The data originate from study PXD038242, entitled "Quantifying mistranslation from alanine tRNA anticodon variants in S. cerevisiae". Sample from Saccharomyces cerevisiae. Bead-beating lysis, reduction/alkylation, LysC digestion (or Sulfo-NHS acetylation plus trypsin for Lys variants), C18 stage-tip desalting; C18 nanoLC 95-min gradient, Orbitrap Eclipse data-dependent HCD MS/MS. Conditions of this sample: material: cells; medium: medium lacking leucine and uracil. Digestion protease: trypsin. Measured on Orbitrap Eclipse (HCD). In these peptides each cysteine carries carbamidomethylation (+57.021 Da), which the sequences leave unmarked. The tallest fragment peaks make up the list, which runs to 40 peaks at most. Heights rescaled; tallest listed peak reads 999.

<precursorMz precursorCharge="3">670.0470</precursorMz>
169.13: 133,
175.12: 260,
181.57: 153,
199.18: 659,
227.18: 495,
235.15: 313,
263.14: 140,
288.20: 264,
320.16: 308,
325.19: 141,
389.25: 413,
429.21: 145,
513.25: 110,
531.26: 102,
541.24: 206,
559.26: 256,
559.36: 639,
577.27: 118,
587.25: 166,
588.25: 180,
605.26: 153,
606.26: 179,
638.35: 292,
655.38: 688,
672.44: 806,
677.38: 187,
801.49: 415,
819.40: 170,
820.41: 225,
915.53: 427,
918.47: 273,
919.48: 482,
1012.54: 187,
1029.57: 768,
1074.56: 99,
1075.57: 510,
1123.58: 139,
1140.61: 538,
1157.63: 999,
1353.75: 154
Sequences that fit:
1. LLLSNNPVQNNELK[Acetyl]TLR (confidence 0.99)
PTMs: acetylation on K14
Formula: C87H150N26O28
Precursor error: +3.9 ppm
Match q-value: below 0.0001
Source protein: Nucleoporin NUP145 (NUP145, P49687)
Residues: 1185-1201
Neutral mass: 2007.119 Da
Order not fixed by the main ion series: L3-N6, P7-V8
Annotated peaks:
  175.12 y1
  199.18 a2
  227.18 b2
  288.20 y2
  325.19 int(PVQ)
  389.25 y3
  429.21 int(LSNN)
  559.36 y4
  638.35 b6-NH3
  655.38 b6
  672.44 y5
  677.38 y11++
  801.49 y6
  915.53 y7
  1012.54 y8-NH3
  1029.57 y8
  1140.61 y9-NH3
  1157.63 y9
  1353.75 y11
Likely co-fragmented peptide: VYGVVEMALAER, charge 2, m/z 668.85; its peaks: b2 263.14, b3 320.16, y7 819.40, y8 918.47, y10 1074.56